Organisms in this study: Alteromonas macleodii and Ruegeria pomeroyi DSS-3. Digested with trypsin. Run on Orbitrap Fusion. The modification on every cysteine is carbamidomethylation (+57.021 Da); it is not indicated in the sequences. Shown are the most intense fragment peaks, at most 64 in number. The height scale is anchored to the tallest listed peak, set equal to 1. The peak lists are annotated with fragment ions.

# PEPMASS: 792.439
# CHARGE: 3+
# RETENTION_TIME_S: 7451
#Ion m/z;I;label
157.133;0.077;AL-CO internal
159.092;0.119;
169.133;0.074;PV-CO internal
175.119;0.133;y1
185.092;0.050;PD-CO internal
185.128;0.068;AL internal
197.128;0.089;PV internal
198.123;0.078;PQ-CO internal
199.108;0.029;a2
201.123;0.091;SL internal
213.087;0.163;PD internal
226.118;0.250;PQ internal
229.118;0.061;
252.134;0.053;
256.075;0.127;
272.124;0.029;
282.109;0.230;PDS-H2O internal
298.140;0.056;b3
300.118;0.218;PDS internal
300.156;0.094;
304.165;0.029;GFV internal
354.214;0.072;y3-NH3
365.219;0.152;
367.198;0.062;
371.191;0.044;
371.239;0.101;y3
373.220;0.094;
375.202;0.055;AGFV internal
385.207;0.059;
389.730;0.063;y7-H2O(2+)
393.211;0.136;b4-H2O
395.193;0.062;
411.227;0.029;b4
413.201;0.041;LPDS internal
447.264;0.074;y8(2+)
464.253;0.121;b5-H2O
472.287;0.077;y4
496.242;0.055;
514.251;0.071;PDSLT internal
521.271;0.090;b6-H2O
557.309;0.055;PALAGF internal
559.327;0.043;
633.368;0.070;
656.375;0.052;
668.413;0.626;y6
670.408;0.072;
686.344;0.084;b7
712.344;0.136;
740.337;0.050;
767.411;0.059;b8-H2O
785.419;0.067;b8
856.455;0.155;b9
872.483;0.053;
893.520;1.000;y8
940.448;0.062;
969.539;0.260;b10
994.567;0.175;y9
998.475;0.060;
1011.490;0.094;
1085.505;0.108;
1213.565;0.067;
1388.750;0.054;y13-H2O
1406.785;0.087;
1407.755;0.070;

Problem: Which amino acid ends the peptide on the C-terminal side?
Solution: Residue: arginine (R).

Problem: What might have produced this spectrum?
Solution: EPALAGFVALPDSLTPQPVTPVR [0.99]